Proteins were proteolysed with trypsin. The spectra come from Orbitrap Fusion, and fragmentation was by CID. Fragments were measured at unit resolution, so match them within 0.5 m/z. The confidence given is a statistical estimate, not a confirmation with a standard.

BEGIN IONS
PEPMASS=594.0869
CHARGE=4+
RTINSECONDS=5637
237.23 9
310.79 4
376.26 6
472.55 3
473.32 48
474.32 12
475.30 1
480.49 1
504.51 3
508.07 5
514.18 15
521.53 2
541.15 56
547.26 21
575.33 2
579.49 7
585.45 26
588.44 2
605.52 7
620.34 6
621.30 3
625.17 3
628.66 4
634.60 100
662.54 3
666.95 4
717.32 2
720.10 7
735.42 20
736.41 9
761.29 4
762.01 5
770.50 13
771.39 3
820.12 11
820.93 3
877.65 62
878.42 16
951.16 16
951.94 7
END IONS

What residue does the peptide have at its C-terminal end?
Lysine (K)

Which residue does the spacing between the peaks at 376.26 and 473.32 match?
The residue matching the gap of 97.06 is proline (P), residue mass 97.05.

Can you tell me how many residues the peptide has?
15 residues long.

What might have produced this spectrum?
[TMT6plex]-K[TMT6plex]PIEDPANDTVDFPK[TMT6plex]
P(correct): 99%

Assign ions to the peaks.
376.26 y1, 473.32 y2, 237.23 y2²⁺, 620.34 y3, 310.79 y3²⁺, 735.42 y4, 666.95 y10²⁺, 605.52 b7²⁺, 662.54 b8²⁺, 720.10 b9²⁺, 770.50 b10²⁺, 820.12 b11²⁺, 877.65 b12²⁺, 951.16 b13²⁺, 717.32 y4-H2O, 474.32 y2+i, 621.30 y3+i, 736.41 y4+i

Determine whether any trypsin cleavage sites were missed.
Missed sites: 0.